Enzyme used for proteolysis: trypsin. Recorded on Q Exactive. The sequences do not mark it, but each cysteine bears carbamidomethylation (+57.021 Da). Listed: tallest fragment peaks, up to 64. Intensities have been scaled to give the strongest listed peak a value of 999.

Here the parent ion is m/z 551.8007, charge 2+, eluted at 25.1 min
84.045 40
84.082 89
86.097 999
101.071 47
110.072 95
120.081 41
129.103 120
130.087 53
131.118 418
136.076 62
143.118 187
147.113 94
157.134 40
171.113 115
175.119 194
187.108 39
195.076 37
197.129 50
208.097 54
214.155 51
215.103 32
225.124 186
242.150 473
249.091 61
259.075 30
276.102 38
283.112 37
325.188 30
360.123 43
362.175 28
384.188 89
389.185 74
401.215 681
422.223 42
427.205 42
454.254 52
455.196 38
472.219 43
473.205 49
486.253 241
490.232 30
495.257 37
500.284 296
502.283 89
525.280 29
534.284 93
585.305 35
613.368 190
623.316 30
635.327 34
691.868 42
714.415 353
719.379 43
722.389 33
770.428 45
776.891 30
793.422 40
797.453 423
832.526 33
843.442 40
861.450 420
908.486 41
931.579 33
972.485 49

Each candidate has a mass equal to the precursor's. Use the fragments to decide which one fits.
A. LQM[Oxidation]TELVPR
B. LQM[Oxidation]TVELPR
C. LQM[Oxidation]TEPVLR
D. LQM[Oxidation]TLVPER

It is D, LQM[Oxidation]TLVPER.

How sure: 0.99
Peak labels: 84.05 [immonium E-H2O], 86.10 [immonium L/I], 101.07 [immonium Q], 175.12 [y(1)], 197.13 [int VP], 214.16 [a(2)], 225.12 [b(2)-NH3], 242.15 [b(2)], 249.09 [int M[Oxidation]T], 276.10 [int QM[Oxidation]], 325.19 [b(3)-CH4SO], 362.18 [int M[Oxidation]TL], 384.19 [y(3)-NH3], 389.19 [b(3)], 401.22 [y(3)], 422.22 [y(7)-H2O++], 472.22 [b(4)-H2O], 473.21 [b(4)-NH3], 486.25 [y(8)-H2O++], 490.23 [b(4)], 495.26 [y(8)++], 500.28 [y(4)], 585.31 [b(5)-H2O], 613.37 [y(5)], 714.42 [y(6)], 797.45 [y(7)-CH4SO], 843.44 [y(7)-H2O], 861.45 [y(7)], 972.49 [y(8)-NH3]